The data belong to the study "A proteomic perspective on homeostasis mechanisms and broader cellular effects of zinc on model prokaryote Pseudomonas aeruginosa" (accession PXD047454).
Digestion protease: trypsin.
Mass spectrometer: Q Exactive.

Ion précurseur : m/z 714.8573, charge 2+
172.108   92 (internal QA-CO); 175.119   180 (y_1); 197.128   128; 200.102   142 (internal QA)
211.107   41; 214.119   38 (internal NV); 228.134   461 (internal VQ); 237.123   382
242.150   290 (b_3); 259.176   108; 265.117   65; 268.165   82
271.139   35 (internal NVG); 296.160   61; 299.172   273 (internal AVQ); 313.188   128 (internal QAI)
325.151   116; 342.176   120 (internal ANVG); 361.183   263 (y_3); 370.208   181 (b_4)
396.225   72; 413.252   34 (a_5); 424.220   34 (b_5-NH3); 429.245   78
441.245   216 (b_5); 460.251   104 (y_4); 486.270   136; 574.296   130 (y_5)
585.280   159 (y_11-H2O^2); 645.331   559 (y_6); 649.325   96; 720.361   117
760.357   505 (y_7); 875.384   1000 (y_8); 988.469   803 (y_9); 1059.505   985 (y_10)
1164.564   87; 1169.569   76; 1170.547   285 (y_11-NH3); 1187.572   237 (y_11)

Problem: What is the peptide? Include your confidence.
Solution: AAVQAIDDANVGER
Match probability: 99%
Competing matches: none

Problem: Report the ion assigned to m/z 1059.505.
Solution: The peak at m/z 1059.505 is assigned to y_10, which represents the last 10 residues (AIDDANVGER), charge 1+.

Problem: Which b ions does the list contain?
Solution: b3, b4 and b5.

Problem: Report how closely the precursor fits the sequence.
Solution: The theoretical value, m/z 714.8575, yields a relative error of -0.3 ppm.